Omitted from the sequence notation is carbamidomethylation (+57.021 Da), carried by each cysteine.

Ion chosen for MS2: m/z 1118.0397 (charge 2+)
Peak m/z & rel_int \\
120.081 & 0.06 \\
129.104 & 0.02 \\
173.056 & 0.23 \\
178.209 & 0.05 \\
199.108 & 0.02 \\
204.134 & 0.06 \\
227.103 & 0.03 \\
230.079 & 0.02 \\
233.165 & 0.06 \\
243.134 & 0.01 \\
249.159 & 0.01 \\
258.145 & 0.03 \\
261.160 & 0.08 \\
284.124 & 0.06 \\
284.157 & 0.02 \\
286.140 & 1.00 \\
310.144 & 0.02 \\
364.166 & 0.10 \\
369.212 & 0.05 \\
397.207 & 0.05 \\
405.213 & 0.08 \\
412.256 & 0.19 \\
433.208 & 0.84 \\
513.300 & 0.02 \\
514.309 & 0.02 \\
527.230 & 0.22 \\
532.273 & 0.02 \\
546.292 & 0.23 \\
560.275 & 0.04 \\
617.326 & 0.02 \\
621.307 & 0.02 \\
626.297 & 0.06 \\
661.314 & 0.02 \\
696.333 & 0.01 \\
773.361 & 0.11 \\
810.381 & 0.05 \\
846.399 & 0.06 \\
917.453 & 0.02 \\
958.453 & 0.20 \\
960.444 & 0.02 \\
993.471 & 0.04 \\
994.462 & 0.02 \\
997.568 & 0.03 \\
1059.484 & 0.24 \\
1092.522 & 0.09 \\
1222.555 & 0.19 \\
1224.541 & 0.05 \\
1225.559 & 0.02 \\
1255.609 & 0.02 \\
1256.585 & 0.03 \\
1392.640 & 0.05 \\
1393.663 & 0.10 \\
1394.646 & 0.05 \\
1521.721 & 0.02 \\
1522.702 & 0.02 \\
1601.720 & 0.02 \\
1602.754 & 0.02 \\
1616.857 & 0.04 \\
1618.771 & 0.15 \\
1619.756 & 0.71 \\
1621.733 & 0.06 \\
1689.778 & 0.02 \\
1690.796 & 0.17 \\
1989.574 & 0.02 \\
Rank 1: [Carbamyl]-ELFIAPEGLYTGQFVYCGK
Reliability: fairly high, 90%
Modified residues: carbamylation on the N-terminus
Precursor mass error: -3.1 ppm
Bonds covered: 15 of 18
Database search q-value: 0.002
Protein match: Large ribosomal subunit protein uL2 (RpL8, Q95V39)
Residues: 74-92
Taxon: Spodoptera frugiperda
Measured neutral mass: 2234.065 Da
Order not shown by the fragments: G8-L9, G12-Q13, G18-K19
Annotated peaks: {"120.081": "immonium F", "129.104": "y1-H2O", "173.056": "b1", "199.108": "internal PE-CO", "204.134": "y2", "227.103": "internal PE", "233.165": "internal LF-CO", "258.145": "a2", "261.160": "internal LF", "284.124": "internal PEG", "286.140": "b2", "364.166": "y3", "397.207": "internal PEGL", "405.213": "a3", "433.208": "b3", "527.230": "y4", "546.292": "b4", "560.275": "internal PEGLY", "617.326": "b5", "626.297": "y5", "661.314": "internal PEGLYT", "773.361": "y6", "958.453": "y8", "1059.484": "y9", "1222.555": "y10", "1392.640": "y12", "1521.721": "y13", "1601.720": "y14-NH3", "1618.771": "y14", "1689.778": "y15"}

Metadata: Organisms in this study: Spodoptera frugiperda and Trichoplusia ni. Recorded for this sample: strain: High Five; material: cells; extract: tryptic peptides, high pH reversed-phase prefractionated; method: MaxQuant Andromeda peak list, HCD FTMS. The peptides come from proteins digested with trypsin. Processing: isotope clusters collapsed and converted to charge 1; other peaks left as measured.